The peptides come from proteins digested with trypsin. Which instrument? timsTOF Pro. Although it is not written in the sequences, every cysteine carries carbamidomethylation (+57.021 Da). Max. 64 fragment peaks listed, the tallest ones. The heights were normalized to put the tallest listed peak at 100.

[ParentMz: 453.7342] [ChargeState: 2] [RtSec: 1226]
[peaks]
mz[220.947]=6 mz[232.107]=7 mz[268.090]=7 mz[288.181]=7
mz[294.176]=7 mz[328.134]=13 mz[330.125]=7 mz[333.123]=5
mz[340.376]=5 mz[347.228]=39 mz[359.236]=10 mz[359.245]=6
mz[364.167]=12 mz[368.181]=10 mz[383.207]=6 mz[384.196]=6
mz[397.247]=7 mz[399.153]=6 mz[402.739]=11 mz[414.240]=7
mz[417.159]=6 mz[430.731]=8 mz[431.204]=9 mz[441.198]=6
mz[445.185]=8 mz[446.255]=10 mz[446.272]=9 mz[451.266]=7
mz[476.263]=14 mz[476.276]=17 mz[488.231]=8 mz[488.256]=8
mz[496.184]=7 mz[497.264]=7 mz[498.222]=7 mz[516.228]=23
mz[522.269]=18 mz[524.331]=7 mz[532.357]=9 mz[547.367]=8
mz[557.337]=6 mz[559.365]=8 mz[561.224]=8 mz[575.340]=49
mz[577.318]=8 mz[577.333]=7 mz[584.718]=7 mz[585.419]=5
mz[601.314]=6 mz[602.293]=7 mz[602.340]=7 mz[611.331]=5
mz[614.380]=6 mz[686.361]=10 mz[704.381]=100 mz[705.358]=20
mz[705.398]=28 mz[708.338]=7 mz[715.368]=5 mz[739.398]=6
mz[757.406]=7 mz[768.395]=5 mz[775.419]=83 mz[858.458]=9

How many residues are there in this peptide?
8 residues.

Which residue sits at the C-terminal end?
Lysine (K)

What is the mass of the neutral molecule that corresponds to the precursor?
Taking the proton mass 1.00728 off the m/z and then multiplying by 2 gives 905.454 Da.

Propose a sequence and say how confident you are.
MAEVESLK - near certain, 99%

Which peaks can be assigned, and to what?
y3 = 347.228; y4 = 476.276; y5 = 575.340; y6 = 704.381; y7 = 775.419; y7-18 = 757.406

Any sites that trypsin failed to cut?
Missed sites: 0.

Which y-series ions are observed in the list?
y3, y4, y5, y6 and y7.

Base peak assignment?
It is y6 at m/z 704.381: the last 6 residues (EVESLK), charge 1+.

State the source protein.
Serine--tRNA ligase (serS, B8GX53), residues 74 to 81.